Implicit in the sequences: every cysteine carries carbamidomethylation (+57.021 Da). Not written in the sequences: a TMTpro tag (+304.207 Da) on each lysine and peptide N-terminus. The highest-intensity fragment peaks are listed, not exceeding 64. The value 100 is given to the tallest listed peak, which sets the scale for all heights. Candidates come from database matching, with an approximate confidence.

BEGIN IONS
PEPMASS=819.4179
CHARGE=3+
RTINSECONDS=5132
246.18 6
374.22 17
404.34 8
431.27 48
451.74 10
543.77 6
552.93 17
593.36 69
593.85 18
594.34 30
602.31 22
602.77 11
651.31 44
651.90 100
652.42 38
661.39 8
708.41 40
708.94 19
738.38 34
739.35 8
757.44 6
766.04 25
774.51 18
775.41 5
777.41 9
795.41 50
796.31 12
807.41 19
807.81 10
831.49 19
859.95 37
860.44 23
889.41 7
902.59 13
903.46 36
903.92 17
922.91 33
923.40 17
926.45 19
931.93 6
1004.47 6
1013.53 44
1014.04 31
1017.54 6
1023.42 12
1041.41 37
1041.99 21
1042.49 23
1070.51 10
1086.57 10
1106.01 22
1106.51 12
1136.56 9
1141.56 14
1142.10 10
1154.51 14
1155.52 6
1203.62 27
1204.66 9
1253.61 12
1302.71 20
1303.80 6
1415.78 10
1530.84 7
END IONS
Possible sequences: {"VGEALGADSVVLDMGSGYGGAAR": "99%"}
Modified residues: only the fixed ones
Monoisotopic mass: 2455.2338 Da
Intensity explained: 75%
Bond coverage: 20 of 22
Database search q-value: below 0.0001
Protein: Dimethylglycine N-methyltransferase (KY5_7985c, A0A291QND0)
Protein positions: 62-84
Order taken from the database: G2-A4
Interpreted peaks: y2 246.18; y4 374.22; y5 431.27; y6 594.34; y7 651.31; y8 738.38; y9 795.41; y10 926.45; y11 1041.41; y12 1154.51; y13 1253.61; b1 404.34; b4 661.39; b5 774.51; b6 831.49; b7 902.59; b7²⁺ 451.74; b8 1017.54; b9²⁺ 552.93; b10 1203.62; b10²⁺ 602.31; b11 1302.71; b11²⁺ 651.90; b12 1415.78; b12²⁺ 708.41; b13 1530.84; b13²⁺ 766.04; b15²⁺ 859.95; b16²⁺ 903.46; b17²⁺ 931.93; b18²⁺ 1013.53; b19²⁺ 1041.99; b20²⁺ 1070.51; b21²⁺ 1106.01; b22²⁺ 1141.56; y9-H2O 777.41; y11-H2O 1023.42; y12-H2O 1136.56; y19-H2O²⁺ 889.41; b9-H2O 1086.57; b17-H2O²⁺ 922.91; b18-H2O²⁺ 1004.47; y8 M+1 739.35; b5 M+1 775.41; y9 M+1 796.31; y12 M+1 1155.52; b10 M+1 1204.66; b11 M+1 1303.80

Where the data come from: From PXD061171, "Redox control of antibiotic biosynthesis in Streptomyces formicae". The sample analysed here came from Streptomyces formicae. Sample conditions: material: whole-cell biomass; medium: SFM agar; time: 5 days growth. The digest was prepared with trypsin. Instrument used: Orbitrap Eclipse. Fragmentation used: CID. Fragment m/z values are accurate only to about 0.5.